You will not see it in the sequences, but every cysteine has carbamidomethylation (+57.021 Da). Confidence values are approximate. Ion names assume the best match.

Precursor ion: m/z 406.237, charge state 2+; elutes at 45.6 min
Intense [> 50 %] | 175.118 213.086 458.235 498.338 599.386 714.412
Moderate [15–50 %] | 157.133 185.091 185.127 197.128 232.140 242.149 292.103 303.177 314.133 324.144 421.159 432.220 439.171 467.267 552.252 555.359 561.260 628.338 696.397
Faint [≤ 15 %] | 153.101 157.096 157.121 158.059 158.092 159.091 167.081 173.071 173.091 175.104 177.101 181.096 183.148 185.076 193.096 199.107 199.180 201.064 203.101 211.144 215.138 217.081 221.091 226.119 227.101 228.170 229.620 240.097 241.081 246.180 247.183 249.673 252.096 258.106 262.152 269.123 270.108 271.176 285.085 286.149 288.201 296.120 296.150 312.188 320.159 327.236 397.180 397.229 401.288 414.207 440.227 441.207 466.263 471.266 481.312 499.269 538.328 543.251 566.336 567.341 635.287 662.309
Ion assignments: 158.092 -> y1-NH3 | 175.118 -> y1 | 181.096 -> internal-TP-H2O | 183.148 -> internal-PL-CO | 185.091 -> a2 | 199.107 -> internal-TP | 211.144 -> internal-PL | 213.086 -> b2 | 217.081 -> internal-DT | 249.673 -> y4^2+ | 271.176 -> y2-NH3 | 288.201 -> y2 | 296.120 -> b3-H2O | 312.188 -> internal-TPL | 314.133 -> b3 | 397.229 -> precursor-H2O^2+ | 401.288 -> y3 | 481.312 -> y4-NH3 | 498.338 -> y4 | 599.386 -> y5 | 696.397 -> y6-H2O | 714.412 -> y6
Possible peptides:
  PDTPLLR | 99%
Modifications: none | Cleavages seen: 6 of 6 | Specificity: one end was not made by the enzyme | Stretches of unproven order: none

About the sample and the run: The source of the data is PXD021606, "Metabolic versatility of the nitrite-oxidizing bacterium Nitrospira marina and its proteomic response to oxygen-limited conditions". The analysed material came from Nitrospira marina Nb-295. Digestion enzyme: trypsin. MS used: Q Exactive.